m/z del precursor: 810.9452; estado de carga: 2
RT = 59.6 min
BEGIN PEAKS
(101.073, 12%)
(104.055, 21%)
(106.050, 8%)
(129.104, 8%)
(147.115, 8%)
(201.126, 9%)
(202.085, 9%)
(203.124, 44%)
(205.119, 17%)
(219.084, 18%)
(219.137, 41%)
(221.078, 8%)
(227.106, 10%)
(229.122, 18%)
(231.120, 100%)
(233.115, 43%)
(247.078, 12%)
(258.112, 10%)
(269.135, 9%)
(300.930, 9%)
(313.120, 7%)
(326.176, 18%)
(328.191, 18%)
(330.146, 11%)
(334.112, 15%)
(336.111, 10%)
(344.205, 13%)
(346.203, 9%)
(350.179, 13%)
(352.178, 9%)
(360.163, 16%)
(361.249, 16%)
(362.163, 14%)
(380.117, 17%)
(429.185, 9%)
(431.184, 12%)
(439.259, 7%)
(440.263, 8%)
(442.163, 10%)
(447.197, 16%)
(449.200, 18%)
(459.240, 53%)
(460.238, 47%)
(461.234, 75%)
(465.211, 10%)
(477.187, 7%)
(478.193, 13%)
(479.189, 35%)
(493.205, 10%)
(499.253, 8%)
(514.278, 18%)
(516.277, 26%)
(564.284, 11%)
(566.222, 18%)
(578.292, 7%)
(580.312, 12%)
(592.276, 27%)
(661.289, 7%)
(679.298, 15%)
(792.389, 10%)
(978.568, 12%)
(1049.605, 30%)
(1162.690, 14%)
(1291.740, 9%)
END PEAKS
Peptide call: SNQEIADELFITLK
Match probability: 0.90
Competing matches: none close
Mods: none
Elemental formula: C72H117N17O25
Explained intensity: 13%
Cleavages seen: 7 of 13
Protein: DNA-binding response regulator (liaR, A0A1D2LZD5)
Taxon: Brochothrix thermosphacta
Observed mass: 1619.876 Da
Peak identities:
101.073 → immonium Q
129.104 → y_1-H2O
147.115 → y_1
202.085 → b_2
313.120 → b_3-NH3
330.146 → b_3
361.249 → y_3
442.163 → b_4-NH3
978.568 → y_8
1049.605 → y_9
1162.690 → y_10
1291.740 → y_11

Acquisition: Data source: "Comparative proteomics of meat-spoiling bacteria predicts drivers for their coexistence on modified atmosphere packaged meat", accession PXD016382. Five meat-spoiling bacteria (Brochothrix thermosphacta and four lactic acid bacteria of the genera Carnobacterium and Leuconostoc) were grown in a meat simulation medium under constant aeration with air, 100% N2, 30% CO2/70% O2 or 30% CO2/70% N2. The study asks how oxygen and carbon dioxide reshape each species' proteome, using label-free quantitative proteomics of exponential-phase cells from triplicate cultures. Conditions of this sample: material: bacterial cells; medium: meat simulation medium; time: exponential growth phase. Digest: trypsin. Acquisition details: instrument Q Exactive HF-X, fragmentation HCD.